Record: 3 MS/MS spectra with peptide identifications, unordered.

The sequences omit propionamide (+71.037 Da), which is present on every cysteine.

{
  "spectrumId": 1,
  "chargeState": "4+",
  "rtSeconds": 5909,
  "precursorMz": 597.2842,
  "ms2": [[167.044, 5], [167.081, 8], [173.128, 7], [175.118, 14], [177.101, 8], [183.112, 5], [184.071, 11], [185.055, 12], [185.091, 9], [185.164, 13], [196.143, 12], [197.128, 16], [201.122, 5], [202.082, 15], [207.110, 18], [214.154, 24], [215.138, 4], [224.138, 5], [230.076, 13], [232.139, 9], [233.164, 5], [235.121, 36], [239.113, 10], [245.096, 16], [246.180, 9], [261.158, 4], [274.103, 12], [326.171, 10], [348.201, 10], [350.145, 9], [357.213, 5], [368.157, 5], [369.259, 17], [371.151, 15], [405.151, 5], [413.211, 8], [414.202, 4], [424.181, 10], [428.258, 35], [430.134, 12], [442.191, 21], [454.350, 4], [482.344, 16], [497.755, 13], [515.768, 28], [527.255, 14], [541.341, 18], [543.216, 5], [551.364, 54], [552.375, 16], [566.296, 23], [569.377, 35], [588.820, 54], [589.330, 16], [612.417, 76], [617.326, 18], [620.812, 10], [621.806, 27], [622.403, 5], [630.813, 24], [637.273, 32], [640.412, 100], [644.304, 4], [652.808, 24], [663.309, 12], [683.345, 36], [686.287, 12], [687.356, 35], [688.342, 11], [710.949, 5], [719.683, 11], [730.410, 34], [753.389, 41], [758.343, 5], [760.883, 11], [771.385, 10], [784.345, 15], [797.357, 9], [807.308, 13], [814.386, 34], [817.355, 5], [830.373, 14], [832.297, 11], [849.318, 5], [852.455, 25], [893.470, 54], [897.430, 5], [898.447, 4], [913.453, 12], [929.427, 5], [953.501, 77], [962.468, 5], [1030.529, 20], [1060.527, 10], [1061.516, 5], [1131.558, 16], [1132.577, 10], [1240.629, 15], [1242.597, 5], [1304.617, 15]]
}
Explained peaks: 246.18 y2 +VK | 617.33 y5 +NEQ | 730.41 y6 +L | 893.47 y7 +Y | 1030.53 y8 +H | 515.77 y8 2+ | 566.30 y9 2+ +T | 630.81 y10 2+ +E | 687.36 y11 2+ +I | 760.88 y12 2+ +F | 719.68 y17 3+ | 230.08 b2 +ND | 357.21 y3-NH3 | 1242.60 y10-H2O | 621.81 y10-H2O 2+ | 849.32 b7-NH3 | 202.08 a2 | 348.20 int. PHL | 350.15 int. DPH | 368.16 int. ETH | 637.27 int. PHLCD | 784.35 int. PHLCDF
Best hit: NDPHLCDFIETHYLNEQVK
Match confidence: very strong
PTMs: only the fixed ones
Share of listed intensity explained: 24%
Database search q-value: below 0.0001
Organism: Homo sapiens

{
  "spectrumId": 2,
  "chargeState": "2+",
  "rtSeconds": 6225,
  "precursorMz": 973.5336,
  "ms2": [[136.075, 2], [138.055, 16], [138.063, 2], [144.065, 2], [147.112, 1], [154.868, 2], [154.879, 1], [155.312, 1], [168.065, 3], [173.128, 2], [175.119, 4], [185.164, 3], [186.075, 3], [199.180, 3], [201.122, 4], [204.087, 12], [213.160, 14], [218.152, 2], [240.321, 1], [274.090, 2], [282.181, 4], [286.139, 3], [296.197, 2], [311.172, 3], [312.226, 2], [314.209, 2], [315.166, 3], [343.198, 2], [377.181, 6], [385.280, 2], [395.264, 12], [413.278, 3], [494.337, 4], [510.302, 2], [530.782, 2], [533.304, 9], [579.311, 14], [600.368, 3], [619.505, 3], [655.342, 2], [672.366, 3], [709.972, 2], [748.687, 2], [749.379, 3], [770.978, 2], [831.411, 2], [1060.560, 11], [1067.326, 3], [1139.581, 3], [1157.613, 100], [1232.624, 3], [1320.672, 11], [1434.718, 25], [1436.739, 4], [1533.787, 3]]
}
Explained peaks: 175.12 y1 +R | 533.30 y5 | 749.38 y7 +TD | 1060.56 y10 +PTI | 530.78 y10 2+ | 1157.61 y11 +P | 579.31 y11 2+ | 1320.67 y12 +Y | 1434.72 y13 +N | 1533.79 y14 +V | 213.16 b2 +VL | 312.23 b3 +V | 413.28 b4 +T | 395.26 b4-H2O | 494.34 b5-H2O | 185.16 a2 | 385.28 a4 | 173.13 int. VT-CO | 201.12 int. VT | 296.20 int. LVT-H2O | 314.21 int. LVT | 315.17 int. TVN | 377.18 int. VNY | 136.08 immonium Y
Best hit: VLVTVNYPPTITDVTSAR
Match confidence: very strong
PTMs: none
Share of listed intensity explained: 72%
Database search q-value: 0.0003
Organism: Homo sapiens

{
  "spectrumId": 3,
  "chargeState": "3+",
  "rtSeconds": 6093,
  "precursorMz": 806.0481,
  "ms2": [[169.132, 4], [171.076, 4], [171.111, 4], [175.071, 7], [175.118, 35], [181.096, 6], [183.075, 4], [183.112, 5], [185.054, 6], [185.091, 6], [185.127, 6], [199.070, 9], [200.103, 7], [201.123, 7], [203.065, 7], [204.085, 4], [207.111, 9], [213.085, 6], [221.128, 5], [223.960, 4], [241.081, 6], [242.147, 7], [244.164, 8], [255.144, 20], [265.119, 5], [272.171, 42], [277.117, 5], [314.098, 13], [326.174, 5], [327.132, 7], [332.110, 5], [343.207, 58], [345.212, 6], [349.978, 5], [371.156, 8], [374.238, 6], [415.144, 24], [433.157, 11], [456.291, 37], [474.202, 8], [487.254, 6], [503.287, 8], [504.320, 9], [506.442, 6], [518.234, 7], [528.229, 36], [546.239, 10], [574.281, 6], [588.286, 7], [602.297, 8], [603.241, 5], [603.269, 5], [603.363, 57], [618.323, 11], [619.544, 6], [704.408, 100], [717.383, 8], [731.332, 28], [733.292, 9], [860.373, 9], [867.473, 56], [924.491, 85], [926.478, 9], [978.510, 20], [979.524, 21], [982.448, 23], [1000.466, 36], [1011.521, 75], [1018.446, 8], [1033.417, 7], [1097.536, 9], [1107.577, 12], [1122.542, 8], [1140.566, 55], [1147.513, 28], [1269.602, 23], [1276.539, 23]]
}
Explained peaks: 175.12 y1 +R | 272.17 y2 +P | 343.21 y3 +A | 456.29 y4 +I | 603.36 y5 +F | 704.41 y6 +T | 867.47 y7 +Y | 924.49 y8 +G | 1011.52 y9 +S | 1140.57 y10 +E | 1269.60 y11 +E | 203.07 b2 +DS | 332.11 b3 +E | 433.16 b4 +T | 546.24 b5 +L | 1000.47 b9 | 1147.51 b10 +F | 255.14 y2-NH3 | 1122.54 y10-H2O | 185.05 b2-H2O | 314.10 b3-H2O | 415.14 b4-H2O | 528.23 b5-H2O | 982.45 b9-H2O | 175.07 a2 | 185.09 int. PD-CO | 185.13 int. IA | 213.09 int. PD | 265.12 int. YT | 277.12 int. FE | 603.24 int. PDNFE
Best hit: DSETLKPDNFEESGYTFIAPR
Match confidence: very strong
PTMs: none
Share of listed intensity explained: 70%
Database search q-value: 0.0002
Organism: Homo sapiens

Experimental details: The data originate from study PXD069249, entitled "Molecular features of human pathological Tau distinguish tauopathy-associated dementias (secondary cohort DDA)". The analysed material came from Homo sapiens. Conditions of this sample: material: brain tissue, Brodmann area 39; extract: sarkosyl-insoluble fraction; clinical group: corticobasal degeneration. Protein digestion was performed with trypsin. Acquired on Q Exactive HF with HCD.